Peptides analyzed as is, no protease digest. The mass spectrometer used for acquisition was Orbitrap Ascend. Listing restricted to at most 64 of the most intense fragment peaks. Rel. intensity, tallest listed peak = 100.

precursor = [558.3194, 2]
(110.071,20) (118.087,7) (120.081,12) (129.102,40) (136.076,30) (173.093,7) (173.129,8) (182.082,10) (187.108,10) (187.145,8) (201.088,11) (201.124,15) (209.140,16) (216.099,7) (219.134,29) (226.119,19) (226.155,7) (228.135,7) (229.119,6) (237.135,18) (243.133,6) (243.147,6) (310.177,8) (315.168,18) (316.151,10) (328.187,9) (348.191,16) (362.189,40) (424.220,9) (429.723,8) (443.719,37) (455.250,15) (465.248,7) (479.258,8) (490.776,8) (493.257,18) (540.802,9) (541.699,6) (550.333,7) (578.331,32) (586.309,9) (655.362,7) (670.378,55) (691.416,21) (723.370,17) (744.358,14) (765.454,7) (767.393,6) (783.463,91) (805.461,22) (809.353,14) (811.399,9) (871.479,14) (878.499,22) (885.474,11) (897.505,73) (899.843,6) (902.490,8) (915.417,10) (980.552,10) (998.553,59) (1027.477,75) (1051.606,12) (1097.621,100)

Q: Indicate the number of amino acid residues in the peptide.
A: 10 residues.

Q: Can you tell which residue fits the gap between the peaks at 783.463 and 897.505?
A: The spacing of 114.042 matches asparagine (N), whose residue mass is 114.043.

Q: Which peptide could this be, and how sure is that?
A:
1. KPTETLLNTV 99%

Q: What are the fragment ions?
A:
y1	118.087
y2-H2O	201.124
y2	219.134
b2	226.155
b3-NH3	310.177
y3-H2O	315.168
y3-NH3	316.151
b9-H2O 2+	490.776
b6	670.378
b7-H2O	765.454
b7	783.463
b8	897.505
b9	998.553
Further peaks fit a co-eluting peptide: HVDLLINKY (2+), giving y1 182.082, b2 237.135, y3 424.220, b4 465.248, b5 578.331, b6 691.416, b7 805.461, y7 878.499